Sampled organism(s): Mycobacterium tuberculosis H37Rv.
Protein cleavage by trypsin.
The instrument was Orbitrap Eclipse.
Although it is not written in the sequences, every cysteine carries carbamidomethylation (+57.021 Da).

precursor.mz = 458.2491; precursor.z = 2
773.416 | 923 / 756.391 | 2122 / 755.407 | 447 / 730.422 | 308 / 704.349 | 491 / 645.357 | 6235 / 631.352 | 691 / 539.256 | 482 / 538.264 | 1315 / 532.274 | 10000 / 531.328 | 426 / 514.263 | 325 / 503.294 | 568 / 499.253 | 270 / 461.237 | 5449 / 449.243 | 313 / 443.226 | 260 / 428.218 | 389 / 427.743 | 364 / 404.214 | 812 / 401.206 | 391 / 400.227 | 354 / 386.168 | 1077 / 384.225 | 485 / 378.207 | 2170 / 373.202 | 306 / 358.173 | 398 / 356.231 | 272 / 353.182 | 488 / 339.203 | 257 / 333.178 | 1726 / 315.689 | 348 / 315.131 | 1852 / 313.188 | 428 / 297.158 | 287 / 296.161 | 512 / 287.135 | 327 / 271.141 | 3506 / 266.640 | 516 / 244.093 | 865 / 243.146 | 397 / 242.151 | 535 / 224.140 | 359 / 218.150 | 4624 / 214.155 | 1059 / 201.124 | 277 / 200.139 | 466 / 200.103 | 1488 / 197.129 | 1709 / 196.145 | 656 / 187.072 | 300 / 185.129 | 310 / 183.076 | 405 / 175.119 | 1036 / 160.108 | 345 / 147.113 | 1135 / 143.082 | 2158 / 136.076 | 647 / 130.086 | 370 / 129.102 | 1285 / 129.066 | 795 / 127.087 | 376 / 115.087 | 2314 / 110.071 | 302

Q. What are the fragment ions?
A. 147.11 (y1 +K), 218.15 (y2 +A), 333.18 (y3 +D), 404.21 (y4 +A), 461.24 (y5 +G), 532.27 (y6 +A), 266.64 (y6^2), 645.36 (y7 +I), 773.42 (y8 +Q), 143.08 (b2 +AA), 271.14 (b3 +Q), 384.23 (b4 +I), 129.10 (y1-18), 130.09 (y1-17), 200.14 (y2-18), 201.12 (y2-17), 443.23 (y5-18), 514.26 (y6-18), 755.41 (y8-18), 756.39 (y8-17), 378.21 (y8-18^2), 115.09 (a2), 243.15 (a3), 356.23 (a4), 449.24 (prec-18^2), 129.07 (int(AG)), 185.13 (int(IA)), 187.07 (int(AD)), 200.10 (int(AQ)), 214.16 (int(QI-28)), 242.15 (int(QI)), 244.09 (int(GAD)), 313.19 (int(AQI)), 315.13 (int(AGAD))

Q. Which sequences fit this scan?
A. AAQIAGADAK [confident]

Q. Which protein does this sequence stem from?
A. Universal stress protein Rv1636 (Rv1636, P9WFC9), residues 24 to 33.